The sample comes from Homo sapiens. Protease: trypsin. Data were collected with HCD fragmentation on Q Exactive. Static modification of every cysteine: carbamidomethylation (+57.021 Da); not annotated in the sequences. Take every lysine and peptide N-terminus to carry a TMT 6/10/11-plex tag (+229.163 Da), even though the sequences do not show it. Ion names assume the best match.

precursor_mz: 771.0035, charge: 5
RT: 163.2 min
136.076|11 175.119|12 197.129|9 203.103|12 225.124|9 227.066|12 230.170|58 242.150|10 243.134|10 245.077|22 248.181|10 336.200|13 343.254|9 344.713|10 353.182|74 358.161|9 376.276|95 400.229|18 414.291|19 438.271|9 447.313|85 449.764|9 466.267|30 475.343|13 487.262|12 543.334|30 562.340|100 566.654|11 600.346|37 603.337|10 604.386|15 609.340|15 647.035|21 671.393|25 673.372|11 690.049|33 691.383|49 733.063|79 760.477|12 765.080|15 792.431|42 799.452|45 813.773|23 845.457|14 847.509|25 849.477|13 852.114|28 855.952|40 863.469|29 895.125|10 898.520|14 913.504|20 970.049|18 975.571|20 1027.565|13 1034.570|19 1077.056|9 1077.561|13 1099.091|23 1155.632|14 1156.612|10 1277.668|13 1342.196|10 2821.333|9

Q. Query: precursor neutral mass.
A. 3849.981 Da, calculated as (m/z − 1.00728) × 5.

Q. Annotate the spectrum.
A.
- y1, 376.276
- y2, 447.313
- y3, 562.340
- y4, 691.383
- y5, 792.431
- y6, 863.469
- b2, 414.291
- b3, 543.334
- b4, 671.393
- b5, 799.452
- b6, 898.520
- b7, 1027.565
- b8, 1156.612
- y4-H2O, 673.372
- y6-H2O, 845.457
- y7-H2O²⁺, 487.262
- int VEE, 358.161
- cleaved tag, 230.170

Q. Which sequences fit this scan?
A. {"ALEQQVEEM[+15.9949]KTQLEELEDELQATEDAK": 0.98}

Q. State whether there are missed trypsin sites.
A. Uncut after K10; total 1.